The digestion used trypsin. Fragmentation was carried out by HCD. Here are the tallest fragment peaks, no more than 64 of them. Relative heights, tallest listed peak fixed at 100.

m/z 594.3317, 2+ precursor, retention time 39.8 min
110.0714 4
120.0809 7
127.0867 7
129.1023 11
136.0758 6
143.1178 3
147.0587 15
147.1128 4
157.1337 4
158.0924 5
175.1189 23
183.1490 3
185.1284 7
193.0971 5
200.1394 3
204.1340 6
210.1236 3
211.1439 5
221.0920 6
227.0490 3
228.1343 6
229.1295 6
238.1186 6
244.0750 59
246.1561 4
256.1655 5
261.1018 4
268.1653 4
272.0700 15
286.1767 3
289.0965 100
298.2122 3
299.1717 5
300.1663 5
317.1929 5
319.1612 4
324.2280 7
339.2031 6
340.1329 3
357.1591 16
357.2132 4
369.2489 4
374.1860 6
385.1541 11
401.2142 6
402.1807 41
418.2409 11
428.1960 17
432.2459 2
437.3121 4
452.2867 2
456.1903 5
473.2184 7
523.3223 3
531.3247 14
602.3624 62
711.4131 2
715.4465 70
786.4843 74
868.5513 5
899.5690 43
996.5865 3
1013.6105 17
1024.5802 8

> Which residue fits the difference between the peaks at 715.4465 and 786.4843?
The spacing of 71.0378 matches alanine (A), whose residue mass is 71.0371.

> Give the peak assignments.
175.12 -> y1+ +R, 246.16 -> y2+ +A, 317.19 -> y3+ +A, 418.24 -> y4+ +T, 531.32 -> y5+ +L, 602.36 -> y6+ +A, 715.45 -> y7+ +I, 786.48 -> y8+ +A, 899.57 -> y9+ +L, 1013.61 -> y10+ +N, 289.10 -> b2+ +(carb)-MN, 402.18 -> b3+ +L, 473.22 -> b4+ +A, 158.09 -> y1-NH3+, 229.13 -> y2-NH3+, 300.17 -> y3-NH3+, 401.21 -> y4-NH3+, 996.59 -> y10-NH3+, 272.07 -> b2-NH3+, 385.15 -> b3-NH3+, 456.19 -> b4-NH3+, 147.06 -> a1+, 261.10 -> a2+, 374.19 -> a3+, 157.13 -> LA-CO internal, 185.13 -> LA internal, 200.14 -> NL-CO internal, 228.13 -> NL internal, 256.17 -> AIA internal, 268.17 -> ALT-H2O internal, 286.18 -> ALT internal, 298.21 -> LAI internal, 299.17 -> NLA internal, 357.21 -> ALTA internal, 369.25 -> LAIA internal

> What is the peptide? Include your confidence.
- (carb)-MNLAIALTAAR [very strong]

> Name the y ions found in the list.
y1, y2, y3, y4, y5, y6, y7, y8, y9 and y10.

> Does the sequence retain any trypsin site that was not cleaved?
None were missed.